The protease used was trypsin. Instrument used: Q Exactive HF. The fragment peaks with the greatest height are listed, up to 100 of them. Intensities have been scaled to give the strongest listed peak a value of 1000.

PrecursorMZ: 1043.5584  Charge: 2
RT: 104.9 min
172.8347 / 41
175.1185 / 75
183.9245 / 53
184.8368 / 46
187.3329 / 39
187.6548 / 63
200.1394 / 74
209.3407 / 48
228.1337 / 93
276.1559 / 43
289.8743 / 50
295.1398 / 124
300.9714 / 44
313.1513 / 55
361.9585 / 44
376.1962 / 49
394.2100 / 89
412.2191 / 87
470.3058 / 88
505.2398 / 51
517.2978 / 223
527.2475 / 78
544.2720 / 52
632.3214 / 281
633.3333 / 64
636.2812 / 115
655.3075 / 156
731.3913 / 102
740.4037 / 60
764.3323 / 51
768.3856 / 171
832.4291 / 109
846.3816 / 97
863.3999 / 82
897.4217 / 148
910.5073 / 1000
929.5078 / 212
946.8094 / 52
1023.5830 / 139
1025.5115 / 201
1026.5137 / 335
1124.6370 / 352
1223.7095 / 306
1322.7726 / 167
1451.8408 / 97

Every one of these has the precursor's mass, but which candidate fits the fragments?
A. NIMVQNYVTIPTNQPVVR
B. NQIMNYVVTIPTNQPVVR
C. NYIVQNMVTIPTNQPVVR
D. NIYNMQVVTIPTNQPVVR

D, that is, NIYNMQVVTIPTNQPVVR. b and y ion matches: 8 for A, 9 for B, 7 for C and 12 for D.

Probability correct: 99%
What each peak is:
mz,ion
910.5073,y8
1124.6370,y10
1223.7095,y11
1322.7726,y12
1023.5830,y9
295.1398,internal PTN-H2O
636.2812,b5
846.3816,b7-NH3
228.1337,b2
470.3058,y4
863.3999,b7
175.1185,y1
200.1394,a2
313.1513,internal PTN
764.3323,b6
505.2398,b4